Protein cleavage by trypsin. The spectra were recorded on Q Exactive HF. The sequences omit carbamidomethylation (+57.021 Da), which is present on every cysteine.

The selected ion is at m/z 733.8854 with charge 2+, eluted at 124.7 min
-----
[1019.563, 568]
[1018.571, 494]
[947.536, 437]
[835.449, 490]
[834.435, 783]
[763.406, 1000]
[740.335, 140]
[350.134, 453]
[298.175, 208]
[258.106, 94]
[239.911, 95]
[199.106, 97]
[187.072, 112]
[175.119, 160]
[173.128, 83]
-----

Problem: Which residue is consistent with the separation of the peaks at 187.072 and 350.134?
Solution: Delta = 163.062; match: tyrosine (Y) (residue mass 163.063).

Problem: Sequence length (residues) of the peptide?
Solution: Residues: 13.

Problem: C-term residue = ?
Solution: Arginine, symbol R.

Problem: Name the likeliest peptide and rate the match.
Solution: EGYVAIAPSIYQR (99%)

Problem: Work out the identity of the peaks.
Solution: 763.406 y6 | 834.435 y7 | 1018.571 y9 | 350.134 b3 | 947.536 y8 | 298.175 internal-PSI | 175.119 y1 | 187.072 b2

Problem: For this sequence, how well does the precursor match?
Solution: The calculated value is m/z 733.8855, and the resulting error is -0.2 ppm.